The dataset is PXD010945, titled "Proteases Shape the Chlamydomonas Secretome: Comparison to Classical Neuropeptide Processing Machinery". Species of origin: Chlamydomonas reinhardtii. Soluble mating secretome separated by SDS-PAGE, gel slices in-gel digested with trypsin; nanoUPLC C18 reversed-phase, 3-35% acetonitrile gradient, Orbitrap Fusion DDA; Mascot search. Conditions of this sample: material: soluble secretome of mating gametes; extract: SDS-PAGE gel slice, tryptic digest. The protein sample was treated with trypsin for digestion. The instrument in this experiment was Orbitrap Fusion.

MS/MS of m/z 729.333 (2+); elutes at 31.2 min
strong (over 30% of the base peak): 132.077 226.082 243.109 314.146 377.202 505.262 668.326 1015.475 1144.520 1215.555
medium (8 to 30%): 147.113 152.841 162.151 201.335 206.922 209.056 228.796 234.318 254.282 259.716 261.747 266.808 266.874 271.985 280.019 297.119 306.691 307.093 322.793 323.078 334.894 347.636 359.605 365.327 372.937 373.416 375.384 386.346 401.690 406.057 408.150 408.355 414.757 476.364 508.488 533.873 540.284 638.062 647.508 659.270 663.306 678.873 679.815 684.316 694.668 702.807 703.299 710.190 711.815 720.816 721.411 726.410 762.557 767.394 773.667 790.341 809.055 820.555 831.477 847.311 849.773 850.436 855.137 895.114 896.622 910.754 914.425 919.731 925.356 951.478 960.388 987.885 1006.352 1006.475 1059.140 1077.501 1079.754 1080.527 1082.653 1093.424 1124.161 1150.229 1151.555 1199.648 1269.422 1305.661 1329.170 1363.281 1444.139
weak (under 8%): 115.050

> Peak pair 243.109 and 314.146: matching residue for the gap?
Delta = 71.037; match: alanine (A) (residue mass 71.037).

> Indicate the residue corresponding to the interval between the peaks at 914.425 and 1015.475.
gap=101.050; residue=threonine (T); residue mass=101.048

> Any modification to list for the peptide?
Yes; oxidation on M6.

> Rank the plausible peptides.
NQAETM[+15.9949]VYQTEK, firm, 99%

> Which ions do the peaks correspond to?
y1 (147.113), y3 (377.202), y4 (505.262), y5 (668.326), y6 (767.394), y7 (914.425), y8 (1015.475), y9 (1144.520), y10 (1215.555), b2 (243.109), b3 (314.146), b7 (790.341), y7-CH4SO (850.436), y8-CH4SO (951.478), y9-CH4SO (1080.527), y10-CH4SO (1151.555), y11-H2O 2+ (663.306), b2-NH3 (226.082), b3-NH3 (297.119), prec-NH3 2+ (720.816)

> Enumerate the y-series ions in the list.
y1, y3, y4, y5, y6, y7, y8, y9 and y10.

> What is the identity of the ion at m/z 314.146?
The peak at m/z 314.146 is the ion b3, which here means the first 3 residues (NQA), charge 1+.

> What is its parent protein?
Uncharacterized protein (CHLRE_06g250100v5, A8HYV3), residues 571 to 582; it is shared, with other genes numbering 1.

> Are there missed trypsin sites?
None present.